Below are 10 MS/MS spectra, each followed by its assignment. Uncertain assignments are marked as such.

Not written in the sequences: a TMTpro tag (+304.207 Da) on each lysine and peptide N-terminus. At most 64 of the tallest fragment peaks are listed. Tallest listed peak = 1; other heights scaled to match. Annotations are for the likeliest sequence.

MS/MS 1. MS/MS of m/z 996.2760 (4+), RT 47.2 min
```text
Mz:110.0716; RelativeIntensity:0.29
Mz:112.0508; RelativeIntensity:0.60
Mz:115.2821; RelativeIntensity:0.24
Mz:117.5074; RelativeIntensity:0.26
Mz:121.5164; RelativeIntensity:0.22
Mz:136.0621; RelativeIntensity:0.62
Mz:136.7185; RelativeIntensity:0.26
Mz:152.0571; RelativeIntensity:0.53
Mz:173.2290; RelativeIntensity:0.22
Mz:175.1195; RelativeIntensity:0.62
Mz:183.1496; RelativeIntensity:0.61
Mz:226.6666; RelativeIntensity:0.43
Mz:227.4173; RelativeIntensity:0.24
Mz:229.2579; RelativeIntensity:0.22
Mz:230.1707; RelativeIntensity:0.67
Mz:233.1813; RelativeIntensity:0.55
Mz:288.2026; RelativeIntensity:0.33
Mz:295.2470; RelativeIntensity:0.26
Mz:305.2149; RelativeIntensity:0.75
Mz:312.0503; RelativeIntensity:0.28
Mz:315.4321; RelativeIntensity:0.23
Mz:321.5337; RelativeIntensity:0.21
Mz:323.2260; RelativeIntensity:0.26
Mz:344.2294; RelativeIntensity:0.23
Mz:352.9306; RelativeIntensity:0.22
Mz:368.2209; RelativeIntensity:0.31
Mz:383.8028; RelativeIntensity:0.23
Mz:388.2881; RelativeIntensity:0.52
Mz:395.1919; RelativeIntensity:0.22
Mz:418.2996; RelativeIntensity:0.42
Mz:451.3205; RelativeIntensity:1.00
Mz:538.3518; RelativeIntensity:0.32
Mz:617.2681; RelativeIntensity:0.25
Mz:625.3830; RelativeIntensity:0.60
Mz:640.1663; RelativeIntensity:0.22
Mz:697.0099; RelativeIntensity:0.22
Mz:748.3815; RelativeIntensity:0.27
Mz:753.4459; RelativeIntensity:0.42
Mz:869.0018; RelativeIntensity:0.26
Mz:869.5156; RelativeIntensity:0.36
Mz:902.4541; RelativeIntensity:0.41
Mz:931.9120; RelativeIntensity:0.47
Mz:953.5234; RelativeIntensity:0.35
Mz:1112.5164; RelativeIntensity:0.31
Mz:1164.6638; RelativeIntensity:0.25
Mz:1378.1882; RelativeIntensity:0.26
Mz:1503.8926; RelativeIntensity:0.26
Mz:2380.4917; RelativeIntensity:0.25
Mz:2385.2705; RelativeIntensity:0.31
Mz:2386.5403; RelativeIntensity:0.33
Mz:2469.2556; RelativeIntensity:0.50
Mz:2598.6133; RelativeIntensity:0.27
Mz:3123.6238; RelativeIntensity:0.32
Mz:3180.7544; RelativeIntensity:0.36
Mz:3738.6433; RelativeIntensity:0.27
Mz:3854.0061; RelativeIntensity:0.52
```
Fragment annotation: no ion series assigned
Peptide: unknown

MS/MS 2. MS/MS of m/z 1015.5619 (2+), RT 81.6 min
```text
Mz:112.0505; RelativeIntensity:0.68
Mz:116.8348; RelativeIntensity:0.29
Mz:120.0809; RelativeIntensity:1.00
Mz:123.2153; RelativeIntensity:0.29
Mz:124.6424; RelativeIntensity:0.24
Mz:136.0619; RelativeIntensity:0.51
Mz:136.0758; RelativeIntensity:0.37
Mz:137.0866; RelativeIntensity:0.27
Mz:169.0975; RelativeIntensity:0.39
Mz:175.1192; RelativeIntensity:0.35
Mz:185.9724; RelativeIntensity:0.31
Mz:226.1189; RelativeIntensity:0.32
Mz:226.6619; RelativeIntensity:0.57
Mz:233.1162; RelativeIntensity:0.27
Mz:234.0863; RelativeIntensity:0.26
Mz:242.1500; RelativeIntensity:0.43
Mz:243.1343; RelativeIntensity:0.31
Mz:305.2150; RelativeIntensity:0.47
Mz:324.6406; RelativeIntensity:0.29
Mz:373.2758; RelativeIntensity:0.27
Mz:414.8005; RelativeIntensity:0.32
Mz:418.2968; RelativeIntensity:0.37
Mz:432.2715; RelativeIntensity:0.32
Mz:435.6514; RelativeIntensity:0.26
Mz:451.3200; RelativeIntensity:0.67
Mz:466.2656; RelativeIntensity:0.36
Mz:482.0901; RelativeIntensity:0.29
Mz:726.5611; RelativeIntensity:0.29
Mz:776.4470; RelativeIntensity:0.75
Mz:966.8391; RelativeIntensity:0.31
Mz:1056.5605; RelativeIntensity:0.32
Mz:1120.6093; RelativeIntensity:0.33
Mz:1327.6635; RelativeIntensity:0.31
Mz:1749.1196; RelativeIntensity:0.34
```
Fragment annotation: no ion series assigned
Peptide: unassigned

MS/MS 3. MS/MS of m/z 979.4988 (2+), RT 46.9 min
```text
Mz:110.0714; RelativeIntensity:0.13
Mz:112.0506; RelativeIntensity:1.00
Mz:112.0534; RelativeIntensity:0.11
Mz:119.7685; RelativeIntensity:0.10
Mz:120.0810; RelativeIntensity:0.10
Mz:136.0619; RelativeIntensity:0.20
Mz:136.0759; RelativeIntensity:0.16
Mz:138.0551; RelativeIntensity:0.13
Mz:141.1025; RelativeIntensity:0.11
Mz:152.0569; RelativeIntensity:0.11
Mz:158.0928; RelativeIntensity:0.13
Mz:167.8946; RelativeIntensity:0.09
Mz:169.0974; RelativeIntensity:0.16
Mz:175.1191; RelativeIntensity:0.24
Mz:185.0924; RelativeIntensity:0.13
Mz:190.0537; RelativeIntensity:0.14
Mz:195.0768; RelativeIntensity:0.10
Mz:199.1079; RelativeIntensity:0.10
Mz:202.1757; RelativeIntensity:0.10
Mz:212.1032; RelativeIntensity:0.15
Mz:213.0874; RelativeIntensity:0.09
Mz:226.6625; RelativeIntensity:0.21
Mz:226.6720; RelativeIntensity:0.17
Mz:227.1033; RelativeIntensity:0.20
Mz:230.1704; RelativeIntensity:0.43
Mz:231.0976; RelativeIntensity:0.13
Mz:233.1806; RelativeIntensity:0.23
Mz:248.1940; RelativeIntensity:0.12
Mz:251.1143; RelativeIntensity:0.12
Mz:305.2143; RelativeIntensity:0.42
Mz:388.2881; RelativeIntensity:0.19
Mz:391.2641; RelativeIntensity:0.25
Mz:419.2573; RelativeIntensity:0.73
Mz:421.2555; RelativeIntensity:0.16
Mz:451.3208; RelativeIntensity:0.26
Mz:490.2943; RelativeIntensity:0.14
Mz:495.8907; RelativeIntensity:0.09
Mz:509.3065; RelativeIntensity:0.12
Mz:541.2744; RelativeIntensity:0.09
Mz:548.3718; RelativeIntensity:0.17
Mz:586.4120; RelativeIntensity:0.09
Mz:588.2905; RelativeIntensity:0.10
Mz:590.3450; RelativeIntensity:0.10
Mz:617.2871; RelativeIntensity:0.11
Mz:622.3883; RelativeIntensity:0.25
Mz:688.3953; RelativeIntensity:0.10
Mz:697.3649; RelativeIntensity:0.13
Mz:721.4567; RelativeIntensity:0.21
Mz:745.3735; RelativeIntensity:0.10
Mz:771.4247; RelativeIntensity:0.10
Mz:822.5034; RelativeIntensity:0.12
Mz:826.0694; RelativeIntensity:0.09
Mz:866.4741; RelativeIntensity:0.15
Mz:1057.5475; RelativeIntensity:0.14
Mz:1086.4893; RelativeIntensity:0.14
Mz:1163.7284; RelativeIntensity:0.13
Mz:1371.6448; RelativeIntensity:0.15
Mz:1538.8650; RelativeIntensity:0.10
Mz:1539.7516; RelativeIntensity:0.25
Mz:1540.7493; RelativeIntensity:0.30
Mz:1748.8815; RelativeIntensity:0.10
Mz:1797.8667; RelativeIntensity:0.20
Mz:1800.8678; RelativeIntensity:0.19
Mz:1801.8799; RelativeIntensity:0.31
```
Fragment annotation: 120.0810: immonium F | 305.2143: cleaved tag | 391.2641: a1 | 419.2573: b1 | 421.2555: y3 | 688.3953: b4 | 697.3649: y5 | 771.4247: b5-H2O | 1371.6448: y11 | 1539.7516: y13 | 1540.7493: y13 13C
Peptide: NPATTNQTEFERVF
Confidence: moderate

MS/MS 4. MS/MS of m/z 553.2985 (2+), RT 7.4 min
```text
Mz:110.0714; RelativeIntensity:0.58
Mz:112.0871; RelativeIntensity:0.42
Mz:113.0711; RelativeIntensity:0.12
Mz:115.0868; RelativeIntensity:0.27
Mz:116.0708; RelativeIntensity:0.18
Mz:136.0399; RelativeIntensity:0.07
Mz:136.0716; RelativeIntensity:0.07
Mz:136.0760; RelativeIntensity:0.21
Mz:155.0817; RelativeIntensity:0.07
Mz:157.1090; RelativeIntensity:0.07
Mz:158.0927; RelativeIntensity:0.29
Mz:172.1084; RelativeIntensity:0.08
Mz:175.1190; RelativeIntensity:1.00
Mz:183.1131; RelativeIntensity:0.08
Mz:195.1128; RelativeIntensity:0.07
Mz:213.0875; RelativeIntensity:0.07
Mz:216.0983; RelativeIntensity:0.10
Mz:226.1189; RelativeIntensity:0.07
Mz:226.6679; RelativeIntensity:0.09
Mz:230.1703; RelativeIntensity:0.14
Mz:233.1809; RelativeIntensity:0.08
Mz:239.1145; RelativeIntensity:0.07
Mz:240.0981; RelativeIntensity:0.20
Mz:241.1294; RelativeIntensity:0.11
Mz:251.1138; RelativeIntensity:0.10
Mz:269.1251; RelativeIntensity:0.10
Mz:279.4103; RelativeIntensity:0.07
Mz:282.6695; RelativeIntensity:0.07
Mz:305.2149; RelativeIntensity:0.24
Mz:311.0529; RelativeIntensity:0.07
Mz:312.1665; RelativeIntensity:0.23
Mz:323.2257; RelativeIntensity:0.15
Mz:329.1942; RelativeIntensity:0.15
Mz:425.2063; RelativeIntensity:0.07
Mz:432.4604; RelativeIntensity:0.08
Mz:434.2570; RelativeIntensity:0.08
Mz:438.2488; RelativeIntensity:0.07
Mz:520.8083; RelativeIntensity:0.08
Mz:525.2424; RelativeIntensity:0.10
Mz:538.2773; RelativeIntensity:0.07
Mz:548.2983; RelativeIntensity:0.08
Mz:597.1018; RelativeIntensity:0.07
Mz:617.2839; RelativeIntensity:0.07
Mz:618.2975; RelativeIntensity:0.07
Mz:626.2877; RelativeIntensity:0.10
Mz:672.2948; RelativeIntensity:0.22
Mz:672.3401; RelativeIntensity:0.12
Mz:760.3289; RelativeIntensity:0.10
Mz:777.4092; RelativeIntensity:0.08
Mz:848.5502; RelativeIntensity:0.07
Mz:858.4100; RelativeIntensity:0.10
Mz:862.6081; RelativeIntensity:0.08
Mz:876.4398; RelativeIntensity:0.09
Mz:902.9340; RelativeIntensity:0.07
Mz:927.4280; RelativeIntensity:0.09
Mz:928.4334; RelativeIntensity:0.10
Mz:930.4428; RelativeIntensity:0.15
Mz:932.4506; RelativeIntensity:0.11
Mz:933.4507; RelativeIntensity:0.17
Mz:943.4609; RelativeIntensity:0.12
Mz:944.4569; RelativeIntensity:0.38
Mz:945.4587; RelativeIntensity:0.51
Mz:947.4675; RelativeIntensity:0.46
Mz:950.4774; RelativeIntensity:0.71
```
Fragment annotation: no ion series assigned
Peptide: no reliable match

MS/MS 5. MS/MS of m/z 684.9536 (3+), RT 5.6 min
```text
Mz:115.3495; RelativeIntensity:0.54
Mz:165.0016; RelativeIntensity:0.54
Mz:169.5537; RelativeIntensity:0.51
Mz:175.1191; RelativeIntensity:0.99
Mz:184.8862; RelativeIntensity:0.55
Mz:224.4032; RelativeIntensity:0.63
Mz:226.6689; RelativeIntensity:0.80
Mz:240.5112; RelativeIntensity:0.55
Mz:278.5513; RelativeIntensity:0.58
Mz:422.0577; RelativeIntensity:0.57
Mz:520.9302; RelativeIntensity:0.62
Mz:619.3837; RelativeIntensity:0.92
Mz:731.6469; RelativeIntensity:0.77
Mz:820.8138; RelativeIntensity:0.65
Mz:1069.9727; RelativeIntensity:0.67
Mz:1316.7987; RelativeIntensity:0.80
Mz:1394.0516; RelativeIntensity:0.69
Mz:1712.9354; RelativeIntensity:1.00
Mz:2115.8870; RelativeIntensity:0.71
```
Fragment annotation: no ion series assigned
Peptide: no confident match

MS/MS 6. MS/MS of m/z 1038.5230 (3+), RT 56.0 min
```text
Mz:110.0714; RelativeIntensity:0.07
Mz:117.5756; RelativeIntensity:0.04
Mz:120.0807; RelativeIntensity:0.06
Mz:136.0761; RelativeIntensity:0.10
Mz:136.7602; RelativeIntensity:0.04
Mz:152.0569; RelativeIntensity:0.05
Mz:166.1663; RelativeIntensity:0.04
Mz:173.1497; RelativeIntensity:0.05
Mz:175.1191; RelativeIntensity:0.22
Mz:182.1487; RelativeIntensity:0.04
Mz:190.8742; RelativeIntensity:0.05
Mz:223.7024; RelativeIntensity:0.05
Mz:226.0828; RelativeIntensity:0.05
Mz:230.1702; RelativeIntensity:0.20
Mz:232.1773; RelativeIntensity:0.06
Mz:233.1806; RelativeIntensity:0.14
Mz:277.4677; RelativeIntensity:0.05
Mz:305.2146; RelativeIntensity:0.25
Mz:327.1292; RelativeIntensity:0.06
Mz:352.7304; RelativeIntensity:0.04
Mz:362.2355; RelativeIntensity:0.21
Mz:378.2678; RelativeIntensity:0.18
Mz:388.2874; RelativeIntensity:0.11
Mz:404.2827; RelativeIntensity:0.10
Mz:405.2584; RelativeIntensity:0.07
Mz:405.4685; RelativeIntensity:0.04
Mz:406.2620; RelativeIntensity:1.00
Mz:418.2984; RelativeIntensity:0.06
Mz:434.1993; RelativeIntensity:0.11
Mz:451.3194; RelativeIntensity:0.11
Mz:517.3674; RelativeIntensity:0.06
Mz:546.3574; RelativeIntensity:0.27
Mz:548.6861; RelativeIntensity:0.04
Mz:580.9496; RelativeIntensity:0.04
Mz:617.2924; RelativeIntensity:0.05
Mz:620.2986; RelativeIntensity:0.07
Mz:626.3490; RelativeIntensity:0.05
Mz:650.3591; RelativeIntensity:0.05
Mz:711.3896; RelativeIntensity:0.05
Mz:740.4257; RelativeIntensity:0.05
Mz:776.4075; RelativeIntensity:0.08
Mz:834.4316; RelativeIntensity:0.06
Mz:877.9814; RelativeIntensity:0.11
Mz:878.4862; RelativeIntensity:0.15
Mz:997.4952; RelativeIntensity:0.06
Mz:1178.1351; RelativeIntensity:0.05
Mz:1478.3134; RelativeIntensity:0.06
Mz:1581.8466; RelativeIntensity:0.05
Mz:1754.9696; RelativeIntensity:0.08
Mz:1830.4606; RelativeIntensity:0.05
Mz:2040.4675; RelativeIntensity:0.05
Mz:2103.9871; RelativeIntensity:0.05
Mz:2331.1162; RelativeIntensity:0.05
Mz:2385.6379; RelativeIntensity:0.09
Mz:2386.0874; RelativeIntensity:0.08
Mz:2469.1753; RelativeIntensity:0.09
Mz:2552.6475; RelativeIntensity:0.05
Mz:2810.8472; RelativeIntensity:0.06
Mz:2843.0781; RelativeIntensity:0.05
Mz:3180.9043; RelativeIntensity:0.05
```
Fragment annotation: no ion series assigned
Peptide: no reliable match

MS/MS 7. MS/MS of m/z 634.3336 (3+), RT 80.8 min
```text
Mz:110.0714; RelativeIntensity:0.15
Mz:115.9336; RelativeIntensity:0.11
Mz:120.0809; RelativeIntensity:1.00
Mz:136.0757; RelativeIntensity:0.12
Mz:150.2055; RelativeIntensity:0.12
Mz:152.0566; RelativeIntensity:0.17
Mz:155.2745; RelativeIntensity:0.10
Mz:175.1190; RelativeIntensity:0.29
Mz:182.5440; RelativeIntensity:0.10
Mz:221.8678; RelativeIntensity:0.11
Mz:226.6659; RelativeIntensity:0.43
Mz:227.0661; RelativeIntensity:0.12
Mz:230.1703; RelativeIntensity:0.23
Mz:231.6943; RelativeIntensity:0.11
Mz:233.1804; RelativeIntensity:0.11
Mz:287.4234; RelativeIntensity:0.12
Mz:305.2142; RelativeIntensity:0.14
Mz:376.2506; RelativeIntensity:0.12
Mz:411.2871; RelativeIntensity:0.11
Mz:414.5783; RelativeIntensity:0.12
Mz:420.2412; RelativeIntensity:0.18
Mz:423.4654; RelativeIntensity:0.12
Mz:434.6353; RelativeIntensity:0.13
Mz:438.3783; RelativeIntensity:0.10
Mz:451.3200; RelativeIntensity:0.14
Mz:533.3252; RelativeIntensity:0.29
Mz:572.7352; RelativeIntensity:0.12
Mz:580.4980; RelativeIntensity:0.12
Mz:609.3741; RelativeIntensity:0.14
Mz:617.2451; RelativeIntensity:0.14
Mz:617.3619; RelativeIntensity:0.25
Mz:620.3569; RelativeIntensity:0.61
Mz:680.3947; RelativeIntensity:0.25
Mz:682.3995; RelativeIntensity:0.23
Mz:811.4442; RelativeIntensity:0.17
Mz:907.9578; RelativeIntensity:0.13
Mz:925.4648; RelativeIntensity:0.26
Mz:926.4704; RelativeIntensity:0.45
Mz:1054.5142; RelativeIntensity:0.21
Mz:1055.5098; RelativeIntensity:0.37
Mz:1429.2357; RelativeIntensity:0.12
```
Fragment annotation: no ion series assigned
Peptide: no peptide assigned

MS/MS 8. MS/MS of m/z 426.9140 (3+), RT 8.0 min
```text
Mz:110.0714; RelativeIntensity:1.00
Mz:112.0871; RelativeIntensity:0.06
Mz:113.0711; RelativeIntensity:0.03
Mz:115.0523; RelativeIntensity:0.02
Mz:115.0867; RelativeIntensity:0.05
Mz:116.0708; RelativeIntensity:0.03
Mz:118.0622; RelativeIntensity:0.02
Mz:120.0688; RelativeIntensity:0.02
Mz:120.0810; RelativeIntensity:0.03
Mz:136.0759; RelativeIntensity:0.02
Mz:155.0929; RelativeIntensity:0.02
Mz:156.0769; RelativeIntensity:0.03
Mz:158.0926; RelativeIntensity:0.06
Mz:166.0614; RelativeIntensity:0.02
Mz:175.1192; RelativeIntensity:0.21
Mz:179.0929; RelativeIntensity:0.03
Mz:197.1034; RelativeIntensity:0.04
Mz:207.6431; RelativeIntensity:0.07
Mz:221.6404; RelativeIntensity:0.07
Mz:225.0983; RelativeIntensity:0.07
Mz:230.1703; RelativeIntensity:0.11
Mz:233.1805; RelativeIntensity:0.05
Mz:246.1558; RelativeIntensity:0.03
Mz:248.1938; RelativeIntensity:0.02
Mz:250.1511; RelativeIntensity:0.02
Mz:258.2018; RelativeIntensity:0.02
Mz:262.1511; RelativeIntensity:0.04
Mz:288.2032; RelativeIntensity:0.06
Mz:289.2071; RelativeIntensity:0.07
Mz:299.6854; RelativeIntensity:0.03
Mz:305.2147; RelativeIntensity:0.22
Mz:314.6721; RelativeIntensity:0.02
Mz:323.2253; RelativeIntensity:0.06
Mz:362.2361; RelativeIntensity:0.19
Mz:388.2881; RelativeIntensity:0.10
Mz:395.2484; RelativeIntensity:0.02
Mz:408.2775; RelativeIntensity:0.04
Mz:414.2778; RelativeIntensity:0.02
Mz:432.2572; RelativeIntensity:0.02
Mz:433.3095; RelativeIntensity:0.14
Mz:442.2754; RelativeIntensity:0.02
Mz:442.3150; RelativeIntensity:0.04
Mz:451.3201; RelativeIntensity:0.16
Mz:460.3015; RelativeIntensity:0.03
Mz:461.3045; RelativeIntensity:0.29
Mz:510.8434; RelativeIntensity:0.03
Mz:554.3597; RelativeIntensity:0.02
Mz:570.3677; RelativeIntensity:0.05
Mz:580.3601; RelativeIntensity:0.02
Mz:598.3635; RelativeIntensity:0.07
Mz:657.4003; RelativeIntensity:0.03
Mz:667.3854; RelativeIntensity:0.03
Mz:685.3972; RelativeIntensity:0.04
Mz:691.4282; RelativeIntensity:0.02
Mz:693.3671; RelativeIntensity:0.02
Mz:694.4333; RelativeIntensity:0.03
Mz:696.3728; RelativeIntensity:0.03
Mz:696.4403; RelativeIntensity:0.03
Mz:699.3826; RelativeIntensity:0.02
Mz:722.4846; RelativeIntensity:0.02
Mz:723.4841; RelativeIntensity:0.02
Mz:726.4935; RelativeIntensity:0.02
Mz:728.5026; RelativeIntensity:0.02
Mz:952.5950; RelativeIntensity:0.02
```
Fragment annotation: no ion series assigned
Peptide: no peptide assigned

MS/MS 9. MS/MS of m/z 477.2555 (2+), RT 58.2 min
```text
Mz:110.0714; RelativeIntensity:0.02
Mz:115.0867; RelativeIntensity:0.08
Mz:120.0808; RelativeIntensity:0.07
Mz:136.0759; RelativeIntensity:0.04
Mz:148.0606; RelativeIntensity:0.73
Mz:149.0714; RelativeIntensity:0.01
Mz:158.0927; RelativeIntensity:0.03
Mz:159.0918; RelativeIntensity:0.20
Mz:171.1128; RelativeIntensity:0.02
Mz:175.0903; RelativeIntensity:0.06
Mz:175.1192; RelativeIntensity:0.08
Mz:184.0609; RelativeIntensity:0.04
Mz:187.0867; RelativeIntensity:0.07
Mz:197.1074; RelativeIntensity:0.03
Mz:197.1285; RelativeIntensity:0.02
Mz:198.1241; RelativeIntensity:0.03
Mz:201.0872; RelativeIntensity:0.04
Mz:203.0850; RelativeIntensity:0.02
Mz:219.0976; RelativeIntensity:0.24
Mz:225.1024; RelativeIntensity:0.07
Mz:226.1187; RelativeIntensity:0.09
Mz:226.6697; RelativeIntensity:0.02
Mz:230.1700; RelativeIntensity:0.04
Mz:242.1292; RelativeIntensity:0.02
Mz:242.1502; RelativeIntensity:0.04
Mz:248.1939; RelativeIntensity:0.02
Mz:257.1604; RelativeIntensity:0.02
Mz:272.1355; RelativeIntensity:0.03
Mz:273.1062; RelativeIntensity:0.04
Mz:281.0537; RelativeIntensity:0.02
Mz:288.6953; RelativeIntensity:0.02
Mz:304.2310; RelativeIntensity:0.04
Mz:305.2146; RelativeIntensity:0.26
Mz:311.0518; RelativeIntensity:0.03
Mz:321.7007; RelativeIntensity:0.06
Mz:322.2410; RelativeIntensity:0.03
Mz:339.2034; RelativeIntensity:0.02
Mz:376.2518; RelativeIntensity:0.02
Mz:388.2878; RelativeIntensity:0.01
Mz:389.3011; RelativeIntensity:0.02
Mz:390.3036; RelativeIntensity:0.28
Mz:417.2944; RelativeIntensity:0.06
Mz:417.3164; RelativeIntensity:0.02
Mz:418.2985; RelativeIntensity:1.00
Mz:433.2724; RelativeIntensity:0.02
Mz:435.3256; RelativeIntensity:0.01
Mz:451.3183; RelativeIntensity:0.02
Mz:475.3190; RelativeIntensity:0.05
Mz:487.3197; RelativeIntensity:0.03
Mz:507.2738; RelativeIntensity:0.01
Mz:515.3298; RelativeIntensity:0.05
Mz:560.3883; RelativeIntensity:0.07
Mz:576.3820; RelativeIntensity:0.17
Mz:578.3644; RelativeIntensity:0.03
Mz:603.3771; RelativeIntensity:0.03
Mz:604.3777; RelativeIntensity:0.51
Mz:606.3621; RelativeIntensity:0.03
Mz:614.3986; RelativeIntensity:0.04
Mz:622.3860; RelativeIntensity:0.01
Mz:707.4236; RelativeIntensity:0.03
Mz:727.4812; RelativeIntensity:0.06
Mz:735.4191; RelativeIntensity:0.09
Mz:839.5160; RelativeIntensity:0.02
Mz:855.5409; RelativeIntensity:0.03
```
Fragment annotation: no ion series assigned
Peptide: no reliable match

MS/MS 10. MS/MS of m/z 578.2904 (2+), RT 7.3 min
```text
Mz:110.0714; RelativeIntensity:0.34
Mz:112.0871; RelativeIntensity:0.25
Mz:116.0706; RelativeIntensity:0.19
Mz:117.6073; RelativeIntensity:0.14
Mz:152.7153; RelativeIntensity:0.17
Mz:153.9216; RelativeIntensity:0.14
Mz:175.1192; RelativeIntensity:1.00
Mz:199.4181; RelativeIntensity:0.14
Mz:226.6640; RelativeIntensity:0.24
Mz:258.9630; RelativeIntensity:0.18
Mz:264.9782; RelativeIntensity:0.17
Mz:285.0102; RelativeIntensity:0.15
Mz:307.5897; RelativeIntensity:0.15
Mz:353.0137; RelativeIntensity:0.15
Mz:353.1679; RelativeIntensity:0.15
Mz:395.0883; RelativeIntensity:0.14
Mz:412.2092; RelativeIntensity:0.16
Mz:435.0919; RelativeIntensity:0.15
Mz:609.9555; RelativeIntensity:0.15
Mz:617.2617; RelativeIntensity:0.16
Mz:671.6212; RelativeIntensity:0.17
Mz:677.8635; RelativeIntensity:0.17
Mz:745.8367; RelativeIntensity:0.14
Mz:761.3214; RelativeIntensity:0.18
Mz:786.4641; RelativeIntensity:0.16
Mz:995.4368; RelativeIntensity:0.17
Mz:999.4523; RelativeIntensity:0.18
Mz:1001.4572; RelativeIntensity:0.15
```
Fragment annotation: no ion series assigned
Peptide: not identified

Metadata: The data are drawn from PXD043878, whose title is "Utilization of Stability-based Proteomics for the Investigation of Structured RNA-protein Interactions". Organism of origin: Homo sapiens. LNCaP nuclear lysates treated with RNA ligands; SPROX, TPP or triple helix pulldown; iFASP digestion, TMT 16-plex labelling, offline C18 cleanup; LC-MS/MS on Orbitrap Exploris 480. Sample conditions: strain: LNCaP; material: nuclear lysate. Digested with trypsin. Setup: Orbitrap Exploris 480, HCD.